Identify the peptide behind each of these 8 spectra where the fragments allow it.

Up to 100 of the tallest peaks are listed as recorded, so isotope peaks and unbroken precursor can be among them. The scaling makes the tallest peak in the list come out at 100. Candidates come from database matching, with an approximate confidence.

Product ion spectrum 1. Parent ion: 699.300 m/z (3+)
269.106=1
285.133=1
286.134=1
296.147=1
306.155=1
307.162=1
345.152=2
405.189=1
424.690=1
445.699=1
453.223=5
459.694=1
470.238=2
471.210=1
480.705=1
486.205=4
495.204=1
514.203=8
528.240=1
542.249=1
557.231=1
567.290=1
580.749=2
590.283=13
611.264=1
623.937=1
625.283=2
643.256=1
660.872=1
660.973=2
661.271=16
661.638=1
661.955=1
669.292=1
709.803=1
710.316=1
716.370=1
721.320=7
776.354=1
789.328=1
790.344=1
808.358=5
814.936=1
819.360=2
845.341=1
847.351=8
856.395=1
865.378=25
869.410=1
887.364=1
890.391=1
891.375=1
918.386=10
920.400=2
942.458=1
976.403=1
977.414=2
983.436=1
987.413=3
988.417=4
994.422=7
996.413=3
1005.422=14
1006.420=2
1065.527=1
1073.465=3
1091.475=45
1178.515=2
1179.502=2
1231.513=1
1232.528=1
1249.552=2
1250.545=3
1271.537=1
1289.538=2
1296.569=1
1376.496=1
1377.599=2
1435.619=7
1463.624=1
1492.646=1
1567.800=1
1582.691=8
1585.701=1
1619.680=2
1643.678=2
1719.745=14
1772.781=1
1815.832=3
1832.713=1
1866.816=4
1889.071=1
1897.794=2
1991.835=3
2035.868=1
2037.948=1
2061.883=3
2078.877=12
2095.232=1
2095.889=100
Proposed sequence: DNFHFWASPEGSMHFMR
Match confidence: 99%
Annotation: 269.106 [MH internal]; 285.133 [FH internal]; 306.155 [y_2]; 345.152 [WAS internal]; 405.189 [FWA internal]; 453.223 [y_3]; 459.694 [b_7 2+]; 471.210 [HFW internal]; 486.205 [a_4]; 514.203 [b_4]; 542.249 [HFWA internal]; 580.749 [y_10-H2O 2+]; 590.283 [y_4]; 643.256 [b_5-H2O]; 661.271 [b_5]; 709.803 [y_12-NH3 2+]; 721.320 [y_5]; 790.344 [y_6-H2O]; 808.358 [y_6]; 819.360 [a_6]; 847.351 [b_6]; 865.378 [y_7]; 887.364 [b_15-NH3 2+]; 890.391 [a_7]; 918.386 [b_7]; 976.403 [y_8-H2O]; 987.413 [b_8-H2O]; 994.422 [y_8]; 1005.422 [b_8]; 1006.420 [b_8 isotope]; 1073.465 [y_9-H2O]; 1091.475 [y_9]; 1178.515 [y_10]; 1231.513 [b_10]; 1249.552 [y_11]; 1435.619 [y_12]; 1582.691 [y_13]; 1643.678 [b_14]; 1719.745 [y_14]; 1866.816 [y_15]; 2095.889 [prec]

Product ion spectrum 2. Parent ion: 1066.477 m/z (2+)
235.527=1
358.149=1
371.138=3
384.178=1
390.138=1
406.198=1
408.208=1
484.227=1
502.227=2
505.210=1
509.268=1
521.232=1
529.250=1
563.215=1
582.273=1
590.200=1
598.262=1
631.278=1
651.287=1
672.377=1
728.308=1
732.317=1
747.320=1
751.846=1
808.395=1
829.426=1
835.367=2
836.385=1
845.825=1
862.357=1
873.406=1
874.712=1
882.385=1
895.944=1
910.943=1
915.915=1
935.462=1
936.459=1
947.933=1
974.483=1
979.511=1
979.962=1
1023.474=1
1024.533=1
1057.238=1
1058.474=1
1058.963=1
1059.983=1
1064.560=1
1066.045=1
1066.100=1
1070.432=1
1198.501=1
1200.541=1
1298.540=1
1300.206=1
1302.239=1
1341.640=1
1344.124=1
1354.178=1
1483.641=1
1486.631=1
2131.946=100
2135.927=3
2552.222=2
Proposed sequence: [+42.0106]-MQSIEDVSHEVWQDC[+57.0215]VK
Match confidence: 60%
Annotation: 371.138 [b_3-H2O]; 484.227 [b_4-H2O]; 502.227 [b_4]; 521.232 [y_4]; 631.278 [b_5]; 835.367 [y_6]; 915.915 [y_15 2+]; 979.962 [y_16 2+]; 1198.501 [b_10]; 1200.541 [y_9]; 1483.641 [b_12]; 2131.946 [prec]

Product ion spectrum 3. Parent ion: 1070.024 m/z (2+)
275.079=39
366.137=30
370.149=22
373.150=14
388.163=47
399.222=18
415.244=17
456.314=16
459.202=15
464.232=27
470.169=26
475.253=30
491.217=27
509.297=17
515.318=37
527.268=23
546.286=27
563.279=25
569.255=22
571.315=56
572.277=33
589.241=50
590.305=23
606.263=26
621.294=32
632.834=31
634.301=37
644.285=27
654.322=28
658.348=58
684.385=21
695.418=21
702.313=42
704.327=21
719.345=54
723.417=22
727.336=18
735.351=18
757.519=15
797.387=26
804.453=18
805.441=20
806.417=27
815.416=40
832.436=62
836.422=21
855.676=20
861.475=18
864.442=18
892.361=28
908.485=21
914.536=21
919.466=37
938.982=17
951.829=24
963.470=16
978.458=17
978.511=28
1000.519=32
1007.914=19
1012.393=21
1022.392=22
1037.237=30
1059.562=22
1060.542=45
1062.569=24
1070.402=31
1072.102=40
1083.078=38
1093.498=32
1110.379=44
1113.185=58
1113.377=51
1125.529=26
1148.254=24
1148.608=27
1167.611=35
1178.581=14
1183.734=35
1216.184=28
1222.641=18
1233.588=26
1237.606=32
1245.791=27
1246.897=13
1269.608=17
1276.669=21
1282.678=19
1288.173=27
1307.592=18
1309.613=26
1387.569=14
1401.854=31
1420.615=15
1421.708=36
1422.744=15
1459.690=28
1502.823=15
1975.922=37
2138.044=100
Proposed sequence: NC[+57.0215]LAFLIEC[+57.0215]VNFSPADIR
Match confidence: 99%
Annotation: 275.079 [b_2]; 370.149 [b_3-H2O]; 388.163 [b_3]; 459.202 [b_4]; 571.315 [y_5]; 589.241 [b_5-NH3]; 606.263 [b_5]; 658.348 [y_6]; 702.313 [b_6-NH3]; 719.345 [b_6]; 815.416 [b_7-NH3]; 832.436 [b_7]; 919.466 [y_8]; 1000.519 [y_9-H2O]; 1178.581 [y_10]; 1307.592 [y_11]

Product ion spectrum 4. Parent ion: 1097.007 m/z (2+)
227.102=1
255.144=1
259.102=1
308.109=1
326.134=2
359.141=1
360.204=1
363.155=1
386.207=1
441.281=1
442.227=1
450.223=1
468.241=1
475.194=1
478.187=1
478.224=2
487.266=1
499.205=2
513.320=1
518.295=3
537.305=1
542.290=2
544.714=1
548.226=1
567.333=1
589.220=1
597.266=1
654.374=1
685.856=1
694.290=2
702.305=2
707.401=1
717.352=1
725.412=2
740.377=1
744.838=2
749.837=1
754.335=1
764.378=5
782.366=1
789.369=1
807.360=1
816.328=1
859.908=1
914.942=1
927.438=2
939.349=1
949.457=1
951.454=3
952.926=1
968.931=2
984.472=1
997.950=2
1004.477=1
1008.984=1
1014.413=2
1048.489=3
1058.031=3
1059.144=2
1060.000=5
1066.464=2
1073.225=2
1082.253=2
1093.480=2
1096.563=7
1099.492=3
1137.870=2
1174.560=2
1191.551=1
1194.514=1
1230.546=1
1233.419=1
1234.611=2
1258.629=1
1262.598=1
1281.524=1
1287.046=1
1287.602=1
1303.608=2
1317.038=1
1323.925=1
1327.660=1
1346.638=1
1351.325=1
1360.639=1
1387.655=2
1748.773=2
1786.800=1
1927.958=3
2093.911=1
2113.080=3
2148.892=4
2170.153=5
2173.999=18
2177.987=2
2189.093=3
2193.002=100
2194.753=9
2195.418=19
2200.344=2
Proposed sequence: VTGFLC[+57.0215]EPDPVHFSEAMEK
Match confidence: 90%
Annotation: 478.224 [y_4]; 518.295 [b_5]; 694.290 [y_6]; 749.837 [y_13-NH3 2+]; 789.369 [b_7-H2O]; 807.360 [b_7]; 1174.560 [y_10]; 1786.800 [b_16]; 2093.911 [y_18]

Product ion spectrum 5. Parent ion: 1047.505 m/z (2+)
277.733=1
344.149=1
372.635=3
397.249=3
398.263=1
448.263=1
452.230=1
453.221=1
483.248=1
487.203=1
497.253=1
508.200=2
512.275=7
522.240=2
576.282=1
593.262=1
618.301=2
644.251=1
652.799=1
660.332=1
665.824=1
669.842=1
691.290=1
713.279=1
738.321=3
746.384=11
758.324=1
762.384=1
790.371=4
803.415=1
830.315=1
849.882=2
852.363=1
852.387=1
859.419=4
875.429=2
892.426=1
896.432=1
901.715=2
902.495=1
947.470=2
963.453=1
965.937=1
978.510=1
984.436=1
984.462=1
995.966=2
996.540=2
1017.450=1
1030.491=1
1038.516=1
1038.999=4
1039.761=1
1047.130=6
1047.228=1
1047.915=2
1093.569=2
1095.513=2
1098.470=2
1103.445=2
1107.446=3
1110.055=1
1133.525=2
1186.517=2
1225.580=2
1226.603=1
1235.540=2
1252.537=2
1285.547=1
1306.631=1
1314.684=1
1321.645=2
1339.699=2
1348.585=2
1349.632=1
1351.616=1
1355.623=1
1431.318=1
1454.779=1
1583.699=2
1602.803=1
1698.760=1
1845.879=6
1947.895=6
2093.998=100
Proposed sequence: TFENTYLNDHLPHDIHK
Match confidence: 99%
Annotation: 397.249 [y_3]; 508.200 [ENTY internal]; 512.275 [y_4]; 593.262 [b_5]; 669.842 [y_11 2+]; 738.321 [b_6-H2O]; 746.384 [y_6]; 852.363 [b_7-NH3]; 965.937 [b_16-NH3 2+]; 978.510 [y_8-H2O]; 996.540 [y_8]; 1038.516 [prec-H2O 2+]; 1038.999 [prec-NH3 2+]; 1093.569 [y_9-H2O]; 1098.470 [b_9]; 1225.580 [y_10]; 1235.540 [b_10]; 1321.645 [y_11-NH3]; 1348.585 [b_11]; 1602.803 [y_13]; 1845.879 [y_15]; 1947.895 [b_16]; 2093.998 [prec]

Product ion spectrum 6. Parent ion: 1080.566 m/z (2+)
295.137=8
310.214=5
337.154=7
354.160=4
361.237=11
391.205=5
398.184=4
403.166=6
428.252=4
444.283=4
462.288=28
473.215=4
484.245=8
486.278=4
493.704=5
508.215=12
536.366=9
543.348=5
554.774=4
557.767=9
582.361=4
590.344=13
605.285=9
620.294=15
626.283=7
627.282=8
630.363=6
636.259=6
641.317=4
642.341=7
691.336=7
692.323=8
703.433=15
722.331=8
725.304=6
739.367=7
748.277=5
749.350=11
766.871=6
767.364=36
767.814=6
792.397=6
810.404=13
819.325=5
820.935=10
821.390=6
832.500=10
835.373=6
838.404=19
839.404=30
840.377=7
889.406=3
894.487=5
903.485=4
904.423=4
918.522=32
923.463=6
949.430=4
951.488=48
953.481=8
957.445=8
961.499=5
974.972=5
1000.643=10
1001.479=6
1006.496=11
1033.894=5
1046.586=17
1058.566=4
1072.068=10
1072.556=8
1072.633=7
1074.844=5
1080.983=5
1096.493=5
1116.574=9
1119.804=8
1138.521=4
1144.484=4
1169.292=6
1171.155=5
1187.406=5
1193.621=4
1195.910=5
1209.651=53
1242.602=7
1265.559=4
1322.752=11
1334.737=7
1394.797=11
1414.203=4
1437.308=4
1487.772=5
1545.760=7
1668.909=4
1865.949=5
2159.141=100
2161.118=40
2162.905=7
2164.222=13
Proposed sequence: FFTEELAIYQSQLQTTLK
Match confidence: 99%
Annotation: 361.237 [y_3]; 444.283 [y_4-H2O]; 462.288 [y_4]; 590.344 [y_5]; 636.259 [b_5-H2O]; 703.433 [y_6]; 739.367 [a_6]; 749.350 [b_6-H2O]; 767.364 [b_6]; 810.404 [a_7]; 838.404 [b_7]; 918.522 [y_8]; 951.488 [b_8]; 1046.586 [y_9]; 1072.068 [prec-NH3 2+]; 1209.651 [y_10]; 1242.602 [b_10]; 1322.752 [y_11]; 1865.949 [y_16]

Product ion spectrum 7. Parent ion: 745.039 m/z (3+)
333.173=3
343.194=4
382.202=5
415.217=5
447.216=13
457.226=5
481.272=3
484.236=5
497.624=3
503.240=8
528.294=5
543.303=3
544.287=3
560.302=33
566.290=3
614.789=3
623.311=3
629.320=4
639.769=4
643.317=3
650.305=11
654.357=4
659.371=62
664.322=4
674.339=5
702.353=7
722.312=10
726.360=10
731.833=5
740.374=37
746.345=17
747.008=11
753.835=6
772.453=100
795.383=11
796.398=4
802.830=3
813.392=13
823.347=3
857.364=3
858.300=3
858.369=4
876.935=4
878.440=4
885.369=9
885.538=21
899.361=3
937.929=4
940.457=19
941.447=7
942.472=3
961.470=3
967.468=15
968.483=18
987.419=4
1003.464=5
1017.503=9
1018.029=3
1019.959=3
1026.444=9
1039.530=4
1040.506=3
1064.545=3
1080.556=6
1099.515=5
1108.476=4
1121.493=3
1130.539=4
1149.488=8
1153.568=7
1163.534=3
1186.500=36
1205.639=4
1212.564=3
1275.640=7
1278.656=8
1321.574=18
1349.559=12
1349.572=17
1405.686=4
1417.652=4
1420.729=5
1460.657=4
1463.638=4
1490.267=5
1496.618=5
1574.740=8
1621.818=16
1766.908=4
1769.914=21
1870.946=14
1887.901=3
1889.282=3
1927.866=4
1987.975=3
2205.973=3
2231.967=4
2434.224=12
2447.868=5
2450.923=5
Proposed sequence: VPDVDISSPGINVEAPDIHMK
Match confidence: 99%
Annotation: 415.217 [y_3]; 528.294 [y_4]; 643.317 [y_5]; 702.353 [y_13-NH3 2+]; 726.360 [b_7]; 740.374 [y_6]; 795.383 [b_8-H2O]; 813.392 [b_8]; 940.457 [y_8]; 961.470 [y_18 2+]; 967.468 [b_10]; 1039.530 [y_9]; 1080.556 [b_11]; 1153.568 [y_10]; 1275.640 [b_13-H2O]; 1405.686 [b_14-NH3]; 1420.729 [y_13]

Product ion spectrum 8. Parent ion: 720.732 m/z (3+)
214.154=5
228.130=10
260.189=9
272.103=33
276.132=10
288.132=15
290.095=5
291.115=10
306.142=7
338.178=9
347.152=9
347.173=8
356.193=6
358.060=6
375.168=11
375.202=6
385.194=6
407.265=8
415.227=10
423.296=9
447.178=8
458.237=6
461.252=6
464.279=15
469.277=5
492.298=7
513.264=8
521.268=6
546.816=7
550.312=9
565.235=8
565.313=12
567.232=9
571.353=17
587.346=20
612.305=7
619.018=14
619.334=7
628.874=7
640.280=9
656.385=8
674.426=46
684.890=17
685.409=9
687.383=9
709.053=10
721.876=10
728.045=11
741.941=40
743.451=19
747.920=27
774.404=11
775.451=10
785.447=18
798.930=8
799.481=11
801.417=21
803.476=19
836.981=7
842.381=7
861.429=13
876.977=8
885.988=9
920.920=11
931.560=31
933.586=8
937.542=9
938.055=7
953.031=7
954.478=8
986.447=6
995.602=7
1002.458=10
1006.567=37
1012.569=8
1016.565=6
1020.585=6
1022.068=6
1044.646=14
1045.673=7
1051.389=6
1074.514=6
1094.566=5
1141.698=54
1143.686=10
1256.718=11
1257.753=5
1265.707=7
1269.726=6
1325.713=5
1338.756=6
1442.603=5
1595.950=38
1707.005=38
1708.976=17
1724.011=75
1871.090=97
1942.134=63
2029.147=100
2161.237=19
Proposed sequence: MSAFQINLNPLKEPLGFIK
Match confidence: 99%
Annotation: 272.103 [b_3-H2O]; 288.132 [SAF-H2O internal]; 306.142 [SAF internal]; 347.173 [AFQ internal]; 356.193 [QIN internal]; 407.265 [y_3]; 469.277 [QINL internal]; 571.353 [y_10 2+]; 674.426 [y_6]; 741.941 [y_13 2+]; 785.447 [y_7-H2O]; 803.476 [y_7]; 931.560 [y_8]; 1002.458 [b_9-NH3]; 1006.567 [y_18-NH3 2+]; 1044.646 [y_9]; 1141.698 [y_10]; 1595.950 [y_14]; 1707.005 [y_15-NH3]; 1724.011 [y_15]; 1871.090 [y_16]; 1942.134 [y_17]; 2029.147 [y_18]

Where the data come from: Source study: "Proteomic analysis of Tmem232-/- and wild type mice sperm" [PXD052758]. Organism(s): Mus musculus. The digestion used trypsin. Source instrument: timsTOF Pro. Processing: isotope clusters collapsed and converted to charge 1; other peaks left as measured.